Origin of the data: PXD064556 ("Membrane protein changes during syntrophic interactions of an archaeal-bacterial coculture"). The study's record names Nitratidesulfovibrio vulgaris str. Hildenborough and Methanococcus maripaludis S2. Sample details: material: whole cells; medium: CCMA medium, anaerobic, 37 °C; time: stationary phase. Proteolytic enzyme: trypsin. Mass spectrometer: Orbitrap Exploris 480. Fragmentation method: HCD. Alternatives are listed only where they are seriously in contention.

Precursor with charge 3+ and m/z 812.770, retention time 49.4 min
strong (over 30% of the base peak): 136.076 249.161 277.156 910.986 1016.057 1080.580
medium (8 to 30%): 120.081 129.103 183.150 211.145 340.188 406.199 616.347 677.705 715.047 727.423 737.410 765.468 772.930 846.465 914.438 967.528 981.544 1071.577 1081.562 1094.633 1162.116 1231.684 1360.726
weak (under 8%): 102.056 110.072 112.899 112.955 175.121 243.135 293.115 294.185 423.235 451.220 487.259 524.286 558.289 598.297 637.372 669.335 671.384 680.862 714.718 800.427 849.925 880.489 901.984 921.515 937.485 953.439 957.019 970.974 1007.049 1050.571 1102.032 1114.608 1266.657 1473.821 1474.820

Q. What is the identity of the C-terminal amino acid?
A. It is arginine (R).

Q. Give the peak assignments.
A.
ion	m/z
imm. E	102.06
imm. H	110.07
imm. F	120.08
imm. Y	136.08
y1	175.12
internal PI-CO	183.15
internal PI	211.15
internal IE	243.14
a2	249.16
b2	277.16
internal YE	293.12
internal EPI	340.19
b3	406.20
y3	423.24
internal PIEF	487.26
y4	524.29
y10(2+)	616.35
y5	637.37
internal PIEFAL	671.38
y17(3+)	677.71
y11(2+)	680.86
y12(2+)	737.41
y6	765.47
y13(2+)	772.93
y14(2+)	846.47
y7	880.49
y15-H2O(2+)	901.98
y15(2+)	910.99
b16(2+)	957.02
y16(2+)	967.53
y8	981.54
y17-H2O(2+)	1007.05
y17(2+)	1016.06
y18-H2O(2+)	1071.58
y18(2+)	1080.58
y9	1094.63
y19(2+)	1162.12
y10	1231.68
y11	1360.73
y12	1473.82
y12 iso1	1474.82

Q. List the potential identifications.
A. LYEPIEFALEHLTDKLTFTR (prob. 0.99)